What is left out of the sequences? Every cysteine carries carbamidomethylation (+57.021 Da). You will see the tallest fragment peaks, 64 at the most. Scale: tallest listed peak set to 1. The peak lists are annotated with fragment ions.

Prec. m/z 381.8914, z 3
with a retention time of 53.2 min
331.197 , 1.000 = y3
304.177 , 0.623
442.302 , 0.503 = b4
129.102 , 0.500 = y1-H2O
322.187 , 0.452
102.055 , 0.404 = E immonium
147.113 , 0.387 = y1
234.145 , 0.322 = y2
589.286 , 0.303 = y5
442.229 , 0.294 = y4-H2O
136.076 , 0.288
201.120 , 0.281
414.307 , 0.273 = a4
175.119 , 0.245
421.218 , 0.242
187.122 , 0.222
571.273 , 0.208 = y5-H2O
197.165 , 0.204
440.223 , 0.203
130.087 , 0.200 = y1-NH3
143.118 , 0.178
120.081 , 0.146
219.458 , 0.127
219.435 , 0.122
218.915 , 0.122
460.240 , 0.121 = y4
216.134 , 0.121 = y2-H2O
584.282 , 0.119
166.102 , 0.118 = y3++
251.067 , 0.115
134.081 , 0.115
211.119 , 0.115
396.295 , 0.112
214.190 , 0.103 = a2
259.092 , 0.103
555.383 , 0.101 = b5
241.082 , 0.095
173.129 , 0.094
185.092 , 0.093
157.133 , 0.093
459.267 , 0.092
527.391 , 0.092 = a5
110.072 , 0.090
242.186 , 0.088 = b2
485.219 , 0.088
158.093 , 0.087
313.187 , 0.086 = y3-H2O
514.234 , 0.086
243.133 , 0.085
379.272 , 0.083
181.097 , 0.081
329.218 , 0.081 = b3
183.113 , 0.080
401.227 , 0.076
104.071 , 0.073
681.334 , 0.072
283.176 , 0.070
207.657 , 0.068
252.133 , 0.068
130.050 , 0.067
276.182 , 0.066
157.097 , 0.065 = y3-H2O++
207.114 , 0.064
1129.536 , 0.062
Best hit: KISILEEPSK
Probability correct: 99%
Lower-ranked matches: none in contention
Mods: none
Precursor error: -2.0 ppm
Share of listed intensity explained: 47%
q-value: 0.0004
From protein: SPATS2-like protein (SPATS2L, Q9NUQ6)
Residues: 133-142
Organism: Homo sapiens
Observed mass: 1142.652 Da
Order not fixed by the main ion series: K1-I2

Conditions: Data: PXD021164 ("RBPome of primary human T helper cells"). Taxonomy: Homo sapiens. Recorded for this sample: material: CD4+ T helper cells (TH0 culture); treatment: UV crosslinking; extract: oligo-dT RNA interactome capture eluate, RNase treated. The digesting enzyme was trypsin. Precursors were fragmented using HCD; instrument: Q Exactive HF.